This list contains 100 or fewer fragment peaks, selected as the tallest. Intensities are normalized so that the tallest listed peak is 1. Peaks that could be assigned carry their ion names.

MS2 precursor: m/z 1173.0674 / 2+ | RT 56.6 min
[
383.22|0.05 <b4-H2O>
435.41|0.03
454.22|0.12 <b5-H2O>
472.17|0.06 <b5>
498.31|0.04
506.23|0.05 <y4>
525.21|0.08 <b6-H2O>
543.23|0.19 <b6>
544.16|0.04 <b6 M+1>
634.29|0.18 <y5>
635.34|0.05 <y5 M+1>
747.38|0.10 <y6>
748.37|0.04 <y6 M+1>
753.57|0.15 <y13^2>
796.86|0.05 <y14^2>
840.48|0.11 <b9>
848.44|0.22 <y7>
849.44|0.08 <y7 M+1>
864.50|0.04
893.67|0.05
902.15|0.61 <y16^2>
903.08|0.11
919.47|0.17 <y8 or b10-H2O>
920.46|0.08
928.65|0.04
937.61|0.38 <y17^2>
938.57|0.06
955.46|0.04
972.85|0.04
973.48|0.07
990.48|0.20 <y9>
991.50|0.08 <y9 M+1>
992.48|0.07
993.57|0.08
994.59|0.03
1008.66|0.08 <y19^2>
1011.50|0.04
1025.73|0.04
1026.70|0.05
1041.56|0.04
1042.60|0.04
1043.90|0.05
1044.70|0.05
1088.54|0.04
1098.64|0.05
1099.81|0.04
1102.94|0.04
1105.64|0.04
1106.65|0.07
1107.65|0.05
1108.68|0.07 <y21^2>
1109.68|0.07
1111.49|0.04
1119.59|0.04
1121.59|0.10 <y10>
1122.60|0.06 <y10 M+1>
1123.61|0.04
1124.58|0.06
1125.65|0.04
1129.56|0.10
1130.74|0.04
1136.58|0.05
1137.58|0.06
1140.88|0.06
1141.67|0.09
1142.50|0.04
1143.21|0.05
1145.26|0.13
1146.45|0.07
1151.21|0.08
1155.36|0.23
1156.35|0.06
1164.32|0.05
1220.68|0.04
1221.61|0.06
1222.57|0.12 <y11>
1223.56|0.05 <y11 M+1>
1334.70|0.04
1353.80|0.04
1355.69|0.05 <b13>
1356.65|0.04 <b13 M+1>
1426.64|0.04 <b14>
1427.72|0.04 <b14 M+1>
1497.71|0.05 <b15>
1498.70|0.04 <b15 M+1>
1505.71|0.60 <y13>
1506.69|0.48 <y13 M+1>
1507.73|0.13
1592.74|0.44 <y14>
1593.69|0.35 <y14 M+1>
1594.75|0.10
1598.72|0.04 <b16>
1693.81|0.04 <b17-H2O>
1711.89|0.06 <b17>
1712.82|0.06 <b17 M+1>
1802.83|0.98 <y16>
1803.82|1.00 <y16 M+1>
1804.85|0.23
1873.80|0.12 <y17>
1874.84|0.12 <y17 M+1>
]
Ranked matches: {"EEAAAAPISPWTMAATIQAMER": "very strong"}
Mods: none; Theoretical neutral mass: 2344.1192 Da; Intensity explained: 70%; Bonds covered: 14 of 21; Precursor neutral mass: 2344.120 Da; Residues whose order the peaks leave open: E2-A3, P7-I8, P10-W11, A19-R22

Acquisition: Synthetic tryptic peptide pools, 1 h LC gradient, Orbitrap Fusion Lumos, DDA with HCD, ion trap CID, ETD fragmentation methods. Fragmentation: CID. Fragment m/z values are accurate only to about 0.5. Material: synthetic peptides.